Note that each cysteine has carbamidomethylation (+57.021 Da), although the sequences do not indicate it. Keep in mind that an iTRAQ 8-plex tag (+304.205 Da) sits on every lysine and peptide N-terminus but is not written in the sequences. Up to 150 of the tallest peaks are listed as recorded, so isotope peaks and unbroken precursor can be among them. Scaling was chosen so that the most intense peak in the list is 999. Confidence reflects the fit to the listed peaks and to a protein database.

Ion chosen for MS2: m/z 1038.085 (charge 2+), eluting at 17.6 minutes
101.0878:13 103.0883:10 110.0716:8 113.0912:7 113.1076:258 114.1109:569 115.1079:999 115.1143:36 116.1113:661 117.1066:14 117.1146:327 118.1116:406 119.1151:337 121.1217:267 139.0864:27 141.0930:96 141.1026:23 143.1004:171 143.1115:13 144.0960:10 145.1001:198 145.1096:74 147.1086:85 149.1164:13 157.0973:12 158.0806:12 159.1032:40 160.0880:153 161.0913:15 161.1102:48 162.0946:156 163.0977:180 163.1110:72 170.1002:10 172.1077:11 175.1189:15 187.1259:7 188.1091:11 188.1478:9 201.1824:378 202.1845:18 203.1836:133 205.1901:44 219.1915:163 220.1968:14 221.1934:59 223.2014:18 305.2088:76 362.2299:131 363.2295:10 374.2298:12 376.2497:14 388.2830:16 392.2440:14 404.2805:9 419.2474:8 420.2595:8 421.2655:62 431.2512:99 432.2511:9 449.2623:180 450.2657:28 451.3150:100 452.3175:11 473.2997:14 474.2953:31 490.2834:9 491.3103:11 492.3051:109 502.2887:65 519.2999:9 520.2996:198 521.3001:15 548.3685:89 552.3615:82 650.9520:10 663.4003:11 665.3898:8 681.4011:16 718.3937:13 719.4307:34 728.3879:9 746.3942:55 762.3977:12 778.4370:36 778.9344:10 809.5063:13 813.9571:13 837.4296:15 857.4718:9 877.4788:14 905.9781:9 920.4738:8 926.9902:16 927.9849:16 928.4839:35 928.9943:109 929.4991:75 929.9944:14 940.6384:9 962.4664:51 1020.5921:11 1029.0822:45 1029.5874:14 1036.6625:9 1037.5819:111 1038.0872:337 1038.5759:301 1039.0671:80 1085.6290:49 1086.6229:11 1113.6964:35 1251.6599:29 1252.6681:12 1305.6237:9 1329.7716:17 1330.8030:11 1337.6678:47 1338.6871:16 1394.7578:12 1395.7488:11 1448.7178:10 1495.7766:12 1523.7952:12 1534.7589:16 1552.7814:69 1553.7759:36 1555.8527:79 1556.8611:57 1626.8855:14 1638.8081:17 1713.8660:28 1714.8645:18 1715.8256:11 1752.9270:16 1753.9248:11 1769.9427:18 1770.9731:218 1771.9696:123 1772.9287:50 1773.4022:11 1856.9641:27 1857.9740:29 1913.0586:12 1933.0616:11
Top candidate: GSAPESEKETK
Chance of being right: 99%
Formula: C68[13C]21H151N22[15N]3O30; Calculated mass: 2074.1674 Da; Bonds covered: 8 of 10; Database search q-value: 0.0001; Protein match: Mast cell carboxypeptidase A (CPA3, P15088); Residues: 274-284; Protein's organism: Homo sapiens
Annotated peaks: 451.3150 is y1 +K; 552.3615 is y2 +T; 681.4011 is y3 +E; 1113.6964 is y4 +K; 1329.7716 is y6 +SE; 665.3898 is y6++; 1555.8527 is y8 +PE; 778.4370 is y8++; 1626.8855 is y9 +A; 813.9571 is y9++; 857.4718 is y10++ +S; 362.2299 is b1 +G; 449.2623 is b2 +S; 520.2996 is b3 +A; 746.3942 is b5 +PE; 962.4664 is b7 +SE; 1394.7578 is b8 +K; 1523.7952 is b9 +E; 762.3977 is b9++; 663.4003 is y3-H2O; 431.2512 is b2-H2O; 502.2887 is b3-H2O; 728.3879 is b5-H2O; 421.2655 is a2; 492.3051 is a3; 718.3937 is a5; 1029.0822 is precursor-H2O++; 1038.0872 is precursor++; 305.2088 is intact tag; 113.1076 is reporter ion; 114.1109 is reporter ion; 115.1079 is reporter ion; 115.1143 is reporter ion; 116.1113 is reporter ion; 117.1066 is reporter ion; 117.1146 is reporter ion; 118.1116 is reporter ion; 119.1151 is reporter ion; 121.1217 is reporter ion; 363.2295 is b1 13C; 432.2511 is b2-H2O 13C; 450.2657 is b2 13C; 452.3175 is y1 13C; 521.3001 is b3 13C; 778.9344 is y8++ 13C; 1029.5874 is precursor-H2O++ 13C; 1556.8611 is y8 13C

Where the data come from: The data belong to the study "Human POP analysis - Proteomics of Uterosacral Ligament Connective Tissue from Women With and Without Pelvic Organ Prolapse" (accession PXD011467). The biological source of the sample is Homo sapiens. Experimental condition: material: uterosacral ligament connective tissue. Cleaved with trypsin. Instrument used: Q Exactive.